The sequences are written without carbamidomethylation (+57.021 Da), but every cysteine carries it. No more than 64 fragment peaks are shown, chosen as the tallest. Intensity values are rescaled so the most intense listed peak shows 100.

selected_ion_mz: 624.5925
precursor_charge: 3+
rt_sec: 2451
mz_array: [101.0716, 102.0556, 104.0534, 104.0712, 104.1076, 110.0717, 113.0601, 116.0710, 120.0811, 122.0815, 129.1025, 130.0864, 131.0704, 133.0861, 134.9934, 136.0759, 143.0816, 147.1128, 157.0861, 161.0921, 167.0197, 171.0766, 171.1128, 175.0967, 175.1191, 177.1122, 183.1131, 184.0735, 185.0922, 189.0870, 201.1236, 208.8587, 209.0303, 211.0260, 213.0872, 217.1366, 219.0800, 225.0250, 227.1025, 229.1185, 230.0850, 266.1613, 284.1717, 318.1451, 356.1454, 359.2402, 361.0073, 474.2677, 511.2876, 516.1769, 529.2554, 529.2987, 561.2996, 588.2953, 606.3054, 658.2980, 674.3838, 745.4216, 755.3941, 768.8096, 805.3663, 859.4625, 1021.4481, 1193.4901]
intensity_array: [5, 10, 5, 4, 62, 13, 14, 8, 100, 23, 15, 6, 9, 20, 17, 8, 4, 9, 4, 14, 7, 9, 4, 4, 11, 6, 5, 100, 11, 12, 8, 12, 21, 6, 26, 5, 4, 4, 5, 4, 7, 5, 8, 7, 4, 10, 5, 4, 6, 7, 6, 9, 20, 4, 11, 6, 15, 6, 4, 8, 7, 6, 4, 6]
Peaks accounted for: y1 = 147.1128, y2 = 284.1717, y4 = 529.2554, y5 = 658.2980, y6 = 805.3663, y8 = 1021.4481, y10 = 1193.4901, y13^2 = 768.8096, b2 = 189.0870, y1-H2O = 129.1025, y1-NH3 = 130.0864, y2-H2O = 266.1613, b2-H2O = 171.0766, b3-H2O = 318.1451, a2 = 161.0921, internal PDMGD = 516.1769, imm E = 102.0556, imm M = 104.0534, imm H = 110.0717, imm F = 120.0811
Proposed peptide: TSFPDMGDSEFENMHK
Estimated probability: 99%
Chemical formula: C79H114N20O29S2
Calculated mass: 1870.7502 Da
Precursor mass error: +2.9 ppm
Cleavages seen: 9 of 15
Measured neutral mass: 1870.756 Da
Residues whose order the peaks leave open: T1-S2, P4-M6, G7-D8, S9-E10, N13-M14

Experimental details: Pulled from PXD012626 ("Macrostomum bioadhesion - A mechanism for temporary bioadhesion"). Sample organism: Macrostomum lignano. Recorded for this sample: strain: DV1. Protein cleavage by trypsin. MS/MS on Q Exactive, fragmentation by HCD.